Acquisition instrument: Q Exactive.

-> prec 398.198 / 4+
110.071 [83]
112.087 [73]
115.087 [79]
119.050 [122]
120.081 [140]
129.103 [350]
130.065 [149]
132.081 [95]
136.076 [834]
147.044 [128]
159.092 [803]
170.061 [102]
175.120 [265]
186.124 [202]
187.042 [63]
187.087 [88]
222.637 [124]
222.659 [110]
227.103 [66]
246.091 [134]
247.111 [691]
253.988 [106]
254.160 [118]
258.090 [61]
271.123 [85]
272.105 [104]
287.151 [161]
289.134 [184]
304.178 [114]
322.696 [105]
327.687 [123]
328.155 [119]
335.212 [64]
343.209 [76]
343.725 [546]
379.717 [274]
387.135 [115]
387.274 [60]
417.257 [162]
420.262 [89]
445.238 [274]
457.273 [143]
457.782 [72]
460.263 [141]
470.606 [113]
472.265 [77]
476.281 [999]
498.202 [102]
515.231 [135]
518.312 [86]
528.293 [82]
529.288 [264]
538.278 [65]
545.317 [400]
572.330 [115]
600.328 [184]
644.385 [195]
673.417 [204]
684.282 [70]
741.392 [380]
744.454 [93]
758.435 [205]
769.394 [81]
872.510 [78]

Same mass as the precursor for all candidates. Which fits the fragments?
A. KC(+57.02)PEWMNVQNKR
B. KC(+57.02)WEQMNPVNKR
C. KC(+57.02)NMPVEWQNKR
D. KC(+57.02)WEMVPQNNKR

Select A (KC(+57.02)PEWMNVQNKR).

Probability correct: 0.99
Interpreted peaks: 112.087 immonium R-17 | 159.092 immonium W | 175.120 y1 | 271.123 b2-18 | 272.105 b2-17 | 289.134 b2 | 322.696 y5^2 | 379.717 y6^2 | 387.135 int. C(+57.02)PE | 417.257 y3 | 445.238 y7^2 | 498.202 b4-17 | 515.231 b4 | 528.293 y4-17 | 538.278 y8^2 | 545.317 y4 | 644.385 y5 | 684.282 b5-17 | 758.435 y6